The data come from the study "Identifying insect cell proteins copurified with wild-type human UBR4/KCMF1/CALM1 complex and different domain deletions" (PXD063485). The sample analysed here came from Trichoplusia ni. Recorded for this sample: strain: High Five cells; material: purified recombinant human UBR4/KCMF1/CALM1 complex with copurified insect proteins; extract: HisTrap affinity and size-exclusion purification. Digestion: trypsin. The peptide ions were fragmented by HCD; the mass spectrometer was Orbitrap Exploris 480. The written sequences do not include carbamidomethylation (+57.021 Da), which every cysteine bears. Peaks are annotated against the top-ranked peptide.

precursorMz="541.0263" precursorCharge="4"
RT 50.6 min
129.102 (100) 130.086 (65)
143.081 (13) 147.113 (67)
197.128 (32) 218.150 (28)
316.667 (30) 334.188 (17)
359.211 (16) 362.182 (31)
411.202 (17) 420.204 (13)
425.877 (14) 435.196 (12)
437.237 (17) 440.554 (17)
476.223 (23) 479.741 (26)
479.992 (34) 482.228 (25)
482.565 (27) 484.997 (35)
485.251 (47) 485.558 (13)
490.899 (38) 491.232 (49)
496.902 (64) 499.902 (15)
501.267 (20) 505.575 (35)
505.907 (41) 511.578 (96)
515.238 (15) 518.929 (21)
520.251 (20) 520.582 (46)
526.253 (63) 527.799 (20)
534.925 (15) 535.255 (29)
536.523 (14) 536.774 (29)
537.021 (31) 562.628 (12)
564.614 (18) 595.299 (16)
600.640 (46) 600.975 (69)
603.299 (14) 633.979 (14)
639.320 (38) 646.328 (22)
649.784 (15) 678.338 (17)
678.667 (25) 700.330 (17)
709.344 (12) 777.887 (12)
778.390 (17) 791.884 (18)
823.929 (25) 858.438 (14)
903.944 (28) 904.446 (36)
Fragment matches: 147.11: y1 +K; 218.15: y2 +A; 515.24: y4 +CH; 562.63: y13³⁺; 600.64: y14³⁺ +N; 646.33: y15³⁺ +H; 485.00: y15⁴⁺; 362.18: b3 +[Gln->pyro-Glu]-QIH; 476.22: b4 +N; 316.67: b5²⁺ +R; 437.24: b7²⁺ +IQ; 501.27: b8²⁺ +Q; 823.93: b13²⁺; 903.94: b14²⁺ +C; 129.10: y1-H2O; 130.09: y1-NH3; 700.33: y11-NH3²⁺; 197.13: a2; 334.19: a3; 536.52: prec-H2O⁴⁺; 536.77: prec-NH3⁴⁺; 485.25: y15⁴⁺ iso1; 537.02: prec-NH3⁴⁺ iso1; 600.98: y14³⁺ iso1; 904.45: b14²⁺ iso1
Peptide: [Gln->pyro-Glu]-QIHNRIQQLNFRDCHAK, probability 0.98
Chemical formula: C92H145N33O26S | Calculated monoisotopic mass: 2160.0759 Da | Precursor error: +0.1 ppm | Explained intensity: 46% | Protein match: Ras GTPase-activating protein-binding protein 2 (LOC113493164, A0A7E5VES6) | Observed mass: 2160.076 Da